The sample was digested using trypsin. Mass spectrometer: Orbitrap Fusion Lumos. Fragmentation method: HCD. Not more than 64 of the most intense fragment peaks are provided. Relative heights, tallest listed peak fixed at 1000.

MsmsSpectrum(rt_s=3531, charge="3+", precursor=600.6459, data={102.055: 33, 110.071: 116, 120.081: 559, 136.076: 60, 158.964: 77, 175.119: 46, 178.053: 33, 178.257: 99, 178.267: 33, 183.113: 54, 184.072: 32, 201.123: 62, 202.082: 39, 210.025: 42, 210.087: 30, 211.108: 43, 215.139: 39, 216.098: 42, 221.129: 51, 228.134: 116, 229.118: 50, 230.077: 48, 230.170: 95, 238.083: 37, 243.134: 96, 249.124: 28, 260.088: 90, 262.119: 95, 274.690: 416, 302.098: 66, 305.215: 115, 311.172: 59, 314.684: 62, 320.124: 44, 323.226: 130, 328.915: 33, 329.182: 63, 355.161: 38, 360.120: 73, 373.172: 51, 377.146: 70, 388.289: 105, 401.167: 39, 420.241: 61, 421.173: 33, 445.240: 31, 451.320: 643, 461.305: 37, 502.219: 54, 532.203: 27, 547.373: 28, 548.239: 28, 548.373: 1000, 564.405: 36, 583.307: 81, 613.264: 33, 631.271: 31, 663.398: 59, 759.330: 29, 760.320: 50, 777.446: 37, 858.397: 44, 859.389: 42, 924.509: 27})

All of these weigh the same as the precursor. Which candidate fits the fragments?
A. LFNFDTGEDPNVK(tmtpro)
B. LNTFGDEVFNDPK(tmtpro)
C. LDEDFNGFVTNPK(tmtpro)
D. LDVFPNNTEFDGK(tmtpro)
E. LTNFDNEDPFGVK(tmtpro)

Best fit: B

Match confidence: very strong, 99%
What each peak is: y2 = 548.373, y1 = 451.320, imm F = 120.081, y2^2+ = 274.690, b2 = 228.134, cleaved tag = 305.215, int(FN) = 262.119, int(FND) = 377.146, int(GDE) = 302.098, b3 = 329.182, int(EV-28) = 201.123, b3-18 = 311.172, y3 = 663.398, int(TF-28) = 221.129, int(EV) = 229.118, b7-17 = 760.320, int(ND) = 230.077, b8-18 = 858.397, int(FGD) = 320.124, b2-17 = 211.108, b8-17 = 859.389, int(NT) = 216.098, int(GDEV) = 401.167, int(ND-28) = 202.082, y4 = 777.446, int(TFGD) = 421.173, imm E = 102.055, b6-17 = 631.271, b7-18 = 759.330, int(TF) = 249.124, y5 = 924.509